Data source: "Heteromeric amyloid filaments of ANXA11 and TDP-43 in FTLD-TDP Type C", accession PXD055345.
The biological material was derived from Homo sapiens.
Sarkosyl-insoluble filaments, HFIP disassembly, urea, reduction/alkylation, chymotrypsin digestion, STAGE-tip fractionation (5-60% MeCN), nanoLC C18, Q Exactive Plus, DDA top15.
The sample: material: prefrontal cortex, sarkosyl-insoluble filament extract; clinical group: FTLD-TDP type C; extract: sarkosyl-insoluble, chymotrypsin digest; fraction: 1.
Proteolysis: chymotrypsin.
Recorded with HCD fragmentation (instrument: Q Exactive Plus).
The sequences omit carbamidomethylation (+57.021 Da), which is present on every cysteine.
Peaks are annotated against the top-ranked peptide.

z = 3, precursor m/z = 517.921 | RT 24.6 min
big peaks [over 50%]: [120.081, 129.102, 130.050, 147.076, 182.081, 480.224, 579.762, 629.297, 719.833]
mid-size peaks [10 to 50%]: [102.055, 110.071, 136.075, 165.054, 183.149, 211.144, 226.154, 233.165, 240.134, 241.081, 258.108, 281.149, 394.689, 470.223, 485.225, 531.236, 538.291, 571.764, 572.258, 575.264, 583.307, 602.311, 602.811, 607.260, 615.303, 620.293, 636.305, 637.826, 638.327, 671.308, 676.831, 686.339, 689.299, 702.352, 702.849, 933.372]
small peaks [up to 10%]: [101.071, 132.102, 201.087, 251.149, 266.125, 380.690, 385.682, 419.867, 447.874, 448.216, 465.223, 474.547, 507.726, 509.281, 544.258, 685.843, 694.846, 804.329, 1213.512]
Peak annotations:
* 182.081 = y1 +Y
* 281.149 = y2 +V
* 538.291 = y4 +EK
* 485.225 = y7²⁺ +CRD
* 1213.512 = y9 +ED
* 607.260 = y9²⁺
* 671.308 = y10²⁺ +K
* 447.874 = y10³⁺
* 719.833 = y11²⁺ +P
* 480.224 = y11³⁺
* 211.144 = b2 +LP
* 583.307 = b5 +KED
* 572.258 = b9²⁺
* 636.305 = b10²⁺ +K
* 685.843 = b11²⁺ +V
* 676.831 = b11-H2O²⁺
* 183.149 = a2
* 470.223 = int PKED
* 102.055 = immonium E
* 136.075 = immonium Y
* 686.339 = b11²⁺+i
Likeliest peptide: LPKEDCRDEKVY
Conf.: 99%
Chemical formula: C66H106N18O23S
Theoretical neutral mass: 1550.7399 Da
Explained intensity: 37%
Backbone bonds with an ion: 8 of 11
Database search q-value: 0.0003